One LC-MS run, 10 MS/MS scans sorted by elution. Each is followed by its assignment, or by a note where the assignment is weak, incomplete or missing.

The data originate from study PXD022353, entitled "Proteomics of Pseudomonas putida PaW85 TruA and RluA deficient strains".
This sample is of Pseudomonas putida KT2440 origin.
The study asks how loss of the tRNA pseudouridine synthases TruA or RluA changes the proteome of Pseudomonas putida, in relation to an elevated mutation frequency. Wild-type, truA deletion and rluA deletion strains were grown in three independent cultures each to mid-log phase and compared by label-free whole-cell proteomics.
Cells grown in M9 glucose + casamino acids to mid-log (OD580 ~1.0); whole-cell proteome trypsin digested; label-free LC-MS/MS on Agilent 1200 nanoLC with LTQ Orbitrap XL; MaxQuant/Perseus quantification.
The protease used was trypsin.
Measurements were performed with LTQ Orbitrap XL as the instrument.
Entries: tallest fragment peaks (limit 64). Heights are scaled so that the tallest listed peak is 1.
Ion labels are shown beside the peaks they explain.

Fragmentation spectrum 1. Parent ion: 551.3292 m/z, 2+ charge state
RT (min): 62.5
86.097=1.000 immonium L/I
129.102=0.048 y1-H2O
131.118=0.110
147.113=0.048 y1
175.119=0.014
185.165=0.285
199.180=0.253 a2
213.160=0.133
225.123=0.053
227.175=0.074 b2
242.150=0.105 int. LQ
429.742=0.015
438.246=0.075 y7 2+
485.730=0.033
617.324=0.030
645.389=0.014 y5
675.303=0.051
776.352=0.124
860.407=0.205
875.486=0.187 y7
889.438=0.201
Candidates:
1) LLTELQKEK - strong
Chemical formula: C49H88N12O16
Precursor mass error: -0.3 ppm

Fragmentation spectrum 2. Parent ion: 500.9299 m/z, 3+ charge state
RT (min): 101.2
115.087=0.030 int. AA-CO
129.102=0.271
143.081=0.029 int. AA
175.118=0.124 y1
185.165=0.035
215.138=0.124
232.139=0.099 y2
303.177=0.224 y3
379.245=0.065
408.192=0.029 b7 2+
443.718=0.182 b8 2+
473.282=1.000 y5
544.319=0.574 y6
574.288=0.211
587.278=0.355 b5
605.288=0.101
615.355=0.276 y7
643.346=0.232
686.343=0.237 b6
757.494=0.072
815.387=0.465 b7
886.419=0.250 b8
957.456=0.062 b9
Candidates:
1) LRDSDVEAAAGLAGR - very strong
Chemical formula: C61H105N21O23
Precursor mass error: -0.9 ppm

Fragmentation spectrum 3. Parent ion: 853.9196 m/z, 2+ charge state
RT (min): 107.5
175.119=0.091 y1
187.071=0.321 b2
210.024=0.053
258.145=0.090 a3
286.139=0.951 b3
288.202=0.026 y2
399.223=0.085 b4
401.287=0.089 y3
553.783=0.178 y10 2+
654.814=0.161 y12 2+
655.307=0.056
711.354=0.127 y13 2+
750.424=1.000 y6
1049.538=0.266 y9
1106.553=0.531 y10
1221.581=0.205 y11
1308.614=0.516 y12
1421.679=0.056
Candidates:
1) GEVISDGPSDPHDILR - very strong
Chemical formula: C72H115N21O27
Precursor mass error: -1.5 ppm

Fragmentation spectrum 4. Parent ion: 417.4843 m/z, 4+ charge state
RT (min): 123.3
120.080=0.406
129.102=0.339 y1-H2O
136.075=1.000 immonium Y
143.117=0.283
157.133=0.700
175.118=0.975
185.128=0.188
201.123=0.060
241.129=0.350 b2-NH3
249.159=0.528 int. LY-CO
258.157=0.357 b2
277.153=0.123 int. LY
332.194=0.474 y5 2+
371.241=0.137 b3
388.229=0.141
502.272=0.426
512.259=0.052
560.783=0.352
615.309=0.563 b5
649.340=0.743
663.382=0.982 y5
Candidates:
1) TRLEDLYLPYKQK - strong
Chemical formula: C77H123N19O22
Precursor mass error: -0.5 ppm

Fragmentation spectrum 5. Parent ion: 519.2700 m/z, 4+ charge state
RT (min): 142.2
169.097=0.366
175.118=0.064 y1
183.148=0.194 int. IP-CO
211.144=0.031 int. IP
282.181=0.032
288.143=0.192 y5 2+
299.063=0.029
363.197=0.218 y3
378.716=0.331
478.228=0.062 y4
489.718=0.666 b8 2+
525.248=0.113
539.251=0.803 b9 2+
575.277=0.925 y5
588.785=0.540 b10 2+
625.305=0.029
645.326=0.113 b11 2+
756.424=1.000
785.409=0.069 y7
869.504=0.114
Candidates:
1) ERPDHDIDVVIPIPDTSR - strong
Chemical formula: C89H144N26O31
Precursor mass error: +0.9 ppm

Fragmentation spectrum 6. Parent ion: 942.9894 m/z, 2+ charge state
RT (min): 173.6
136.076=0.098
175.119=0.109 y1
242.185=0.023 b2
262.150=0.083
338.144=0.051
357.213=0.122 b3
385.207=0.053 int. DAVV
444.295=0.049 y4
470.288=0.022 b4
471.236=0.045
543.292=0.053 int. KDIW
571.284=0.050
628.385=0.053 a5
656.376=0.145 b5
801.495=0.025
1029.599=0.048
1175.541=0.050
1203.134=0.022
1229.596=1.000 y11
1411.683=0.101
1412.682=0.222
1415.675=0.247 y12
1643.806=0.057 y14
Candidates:
1) LKDIWPSDEEIDAVVR - strong
2) LKDIWPSDAEIDEVVR - very weak
The evidence is split between these peptides.
Chemical formula: C84H133N21O28
Precursor mass error: +0.7 ppm

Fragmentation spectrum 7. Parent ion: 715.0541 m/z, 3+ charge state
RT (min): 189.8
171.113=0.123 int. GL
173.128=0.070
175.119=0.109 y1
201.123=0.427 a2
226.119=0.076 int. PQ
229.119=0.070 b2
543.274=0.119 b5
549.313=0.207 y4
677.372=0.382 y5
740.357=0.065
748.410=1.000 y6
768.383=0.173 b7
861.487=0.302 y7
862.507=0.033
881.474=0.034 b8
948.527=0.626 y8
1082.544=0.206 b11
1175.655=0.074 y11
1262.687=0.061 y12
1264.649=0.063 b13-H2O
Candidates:
1) DLDKAPQLSGGLSIAQFNLR - very strong
Chemical formula: C94H155N27O30
Precursor mass error: -1.3 ppm

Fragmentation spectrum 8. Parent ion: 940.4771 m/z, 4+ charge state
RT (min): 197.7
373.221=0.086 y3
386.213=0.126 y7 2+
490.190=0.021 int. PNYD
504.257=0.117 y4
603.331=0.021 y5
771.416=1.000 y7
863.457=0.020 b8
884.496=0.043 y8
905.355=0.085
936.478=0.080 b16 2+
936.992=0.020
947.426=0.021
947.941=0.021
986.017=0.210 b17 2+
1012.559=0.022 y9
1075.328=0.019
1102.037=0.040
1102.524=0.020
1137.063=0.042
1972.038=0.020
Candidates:
1) LAHELLADLHKETVDWVPNYDGTEQIPAVMPTR - strong
Chemical formula: C168H260N44O52S
Precursor mass error: +0.5 ppm

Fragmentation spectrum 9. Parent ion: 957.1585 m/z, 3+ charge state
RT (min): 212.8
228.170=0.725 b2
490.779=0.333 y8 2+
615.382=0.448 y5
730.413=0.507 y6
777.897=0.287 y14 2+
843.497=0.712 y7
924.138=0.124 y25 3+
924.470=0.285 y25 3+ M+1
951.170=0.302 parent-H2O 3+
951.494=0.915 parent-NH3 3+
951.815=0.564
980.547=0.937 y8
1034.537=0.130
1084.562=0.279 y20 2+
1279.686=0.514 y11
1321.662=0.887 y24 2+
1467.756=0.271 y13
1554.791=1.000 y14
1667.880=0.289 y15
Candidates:
1) VKTDEETGQTIISGMGELHLDILVDR - weak
2) VKTDEETGQTIISGMGELHLDIIVDR - weak
I/L variants: identical fragment masses.

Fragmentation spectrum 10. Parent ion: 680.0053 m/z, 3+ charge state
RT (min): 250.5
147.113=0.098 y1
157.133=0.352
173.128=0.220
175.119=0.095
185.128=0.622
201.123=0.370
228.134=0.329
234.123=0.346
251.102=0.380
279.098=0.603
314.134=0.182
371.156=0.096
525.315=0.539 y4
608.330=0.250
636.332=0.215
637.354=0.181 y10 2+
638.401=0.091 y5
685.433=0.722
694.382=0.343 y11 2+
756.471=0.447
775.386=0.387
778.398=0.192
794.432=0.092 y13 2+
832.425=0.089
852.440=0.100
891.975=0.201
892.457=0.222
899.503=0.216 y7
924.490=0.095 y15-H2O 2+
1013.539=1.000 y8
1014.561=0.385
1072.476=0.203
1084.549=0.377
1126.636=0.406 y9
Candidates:
1) GDYDSINFINNFLHQIK - moderate
2) GDYDSLNFINNFLHQIK - very weak
I/L variants: identical fragment masses.